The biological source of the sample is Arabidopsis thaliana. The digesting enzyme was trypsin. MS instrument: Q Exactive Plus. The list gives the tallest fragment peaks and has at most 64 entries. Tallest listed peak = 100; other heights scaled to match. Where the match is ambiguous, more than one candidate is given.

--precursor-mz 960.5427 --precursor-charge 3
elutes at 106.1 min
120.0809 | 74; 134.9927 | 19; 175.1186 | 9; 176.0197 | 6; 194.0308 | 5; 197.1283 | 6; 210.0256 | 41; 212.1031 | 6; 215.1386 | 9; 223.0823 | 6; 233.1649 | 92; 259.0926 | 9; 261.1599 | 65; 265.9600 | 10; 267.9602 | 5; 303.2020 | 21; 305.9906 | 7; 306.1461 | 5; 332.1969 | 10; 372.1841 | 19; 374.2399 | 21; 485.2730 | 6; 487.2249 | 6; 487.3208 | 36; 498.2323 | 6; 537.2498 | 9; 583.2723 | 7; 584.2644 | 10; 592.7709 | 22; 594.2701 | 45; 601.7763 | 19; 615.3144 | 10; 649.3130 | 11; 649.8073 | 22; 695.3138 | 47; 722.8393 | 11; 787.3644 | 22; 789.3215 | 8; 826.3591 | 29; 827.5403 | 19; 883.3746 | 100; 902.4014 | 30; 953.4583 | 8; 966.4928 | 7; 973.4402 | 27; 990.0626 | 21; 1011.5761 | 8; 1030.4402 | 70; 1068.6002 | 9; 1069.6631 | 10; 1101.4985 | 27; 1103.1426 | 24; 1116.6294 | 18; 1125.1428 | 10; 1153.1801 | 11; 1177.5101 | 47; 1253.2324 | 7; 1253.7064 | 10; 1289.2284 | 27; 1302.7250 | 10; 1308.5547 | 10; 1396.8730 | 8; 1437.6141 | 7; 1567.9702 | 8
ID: not identified
Neutral mass: 2878.606 Da